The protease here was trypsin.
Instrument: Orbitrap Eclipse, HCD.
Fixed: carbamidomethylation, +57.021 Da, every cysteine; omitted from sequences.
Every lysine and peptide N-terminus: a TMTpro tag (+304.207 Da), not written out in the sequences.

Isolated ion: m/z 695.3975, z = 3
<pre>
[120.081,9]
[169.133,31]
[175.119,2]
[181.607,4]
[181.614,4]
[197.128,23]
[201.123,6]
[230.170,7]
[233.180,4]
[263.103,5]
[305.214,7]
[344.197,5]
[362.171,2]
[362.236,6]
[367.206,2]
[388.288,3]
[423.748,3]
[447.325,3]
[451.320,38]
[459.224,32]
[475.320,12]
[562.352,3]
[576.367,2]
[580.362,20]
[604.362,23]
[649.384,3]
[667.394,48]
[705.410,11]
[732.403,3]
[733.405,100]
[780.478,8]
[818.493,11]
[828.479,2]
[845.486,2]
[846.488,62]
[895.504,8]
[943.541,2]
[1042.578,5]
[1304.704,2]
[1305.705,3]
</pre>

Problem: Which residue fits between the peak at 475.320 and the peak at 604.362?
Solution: Gap of 129.042 observed, consistent with residue mass 129.043 for glutamate (E).

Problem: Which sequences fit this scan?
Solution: GLEEIPVFDISEK
P(correct): 0.99

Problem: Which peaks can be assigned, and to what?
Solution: {"120.081": "imm(F)", "169.133": "int PV-CO", "197.128": "int PV", "201.123": "int IS", "263.103": "int FD", "305.214": "whole tag", "344.197": "int PVF", "362.171": "int VFD", "362.236": "b1", "447.325": "a2", "451.320": "y1", "459.224": "int PVFD", "475.320": "b2", "562.352": "y2-H2O", "576.367": "a3", "580.362": "y2", "604.362": "b3", "649.384": "y3-H2O", "667.394": "y3", "705.410": "a4", "732.403": "y10-NH3 2+", "733.405": "b4", "780.478": "y4", "818.493": "a5", "828.479": "b5-H2O", "846.488": "b5", "895.504": "y5", "943.541": "b6", "1042.578": "y6", "1304.704": "b9", "1305.705": "b9 isotope"}

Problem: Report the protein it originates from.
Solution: Telomere-associated protein RIF1 (RIF1, Q5UIP0), residues 2370 to 2382.

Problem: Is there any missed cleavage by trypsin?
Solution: Zero.

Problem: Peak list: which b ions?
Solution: b1, b2, b3, b4, b5, b6 and b9.